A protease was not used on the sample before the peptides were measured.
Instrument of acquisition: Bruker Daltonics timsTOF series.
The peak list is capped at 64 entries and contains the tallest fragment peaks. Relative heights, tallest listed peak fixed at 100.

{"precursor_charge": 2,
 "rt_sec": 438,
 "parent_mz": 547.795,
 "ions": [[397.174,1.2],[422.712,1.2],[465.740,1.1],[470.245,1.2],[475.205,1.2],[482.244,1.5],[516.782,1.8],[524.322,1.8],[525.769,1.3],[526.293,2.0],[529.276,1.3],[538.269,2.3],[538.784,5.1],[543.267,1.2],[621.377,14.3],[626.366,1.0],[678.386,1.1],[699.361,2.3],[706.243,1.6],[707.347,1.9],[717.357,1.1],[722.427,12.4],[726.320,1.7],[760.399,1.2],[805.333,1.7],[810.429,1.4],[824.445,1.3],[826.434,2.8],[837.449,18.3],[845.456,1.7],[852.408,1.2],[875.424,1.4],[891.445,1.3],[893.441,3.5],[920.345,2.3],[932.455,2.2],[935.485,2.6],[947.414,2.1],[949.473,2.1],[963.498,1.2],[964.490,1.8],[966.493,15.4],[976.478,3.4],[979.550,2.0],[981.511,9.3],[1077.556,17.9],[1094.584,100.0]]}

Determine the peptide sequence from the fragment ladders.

Charge 2+ and m/z 547.795 put the neutral mass of the precursor at 1093.575 Da.

y series from the C-terminal end, starting value H2O + H+ (19.018):
y? 524.322: +505.304 = a gap (residues unknown)
y? 621.377: +97.055 = P
y? 722.427: +101.050 = T
y? 837.449: +115.022 = D
y? 966.493: +129.044 = E
Remaining mass between the last y ion and MH+: 128.09 = K

For the b series, read from the N-terminus and start from a proton (1.007):
b? 826.434: +825.427 = a gap (residues unknown)
b? 963.498: +137.064 = H
Step from the last b ion to MH+ less water: 113.07 = L/I

b 826.434 plus y 524.322 differs from the neutral mass plus two protons by 255.17 = perhaps R + V (order unknown)

Sequence with mass gaps: KEDTP<gap 255.17>HL. L stands for leucine or isoleucine, which have the same mass.

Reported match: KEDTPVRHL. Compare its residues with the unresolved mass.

VR weighs 255.170, for the gap of 255.17.
Its calculated mass is 1093.588 Da, and the precursor gives 1093.575.

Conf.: 99%
Peaks accounted for: y4+ = 524.322; y5+ = 621.377; y6+ = 722.427; y7+ = 837.449; y8+ = 966.493; b7+ = 826.434; b8+ = 963.498; b8++ = 482.244; y8-NH3+ = 949.473; a8+ = 935.485; p-H2O++ = 538.784; p+ = 1094.584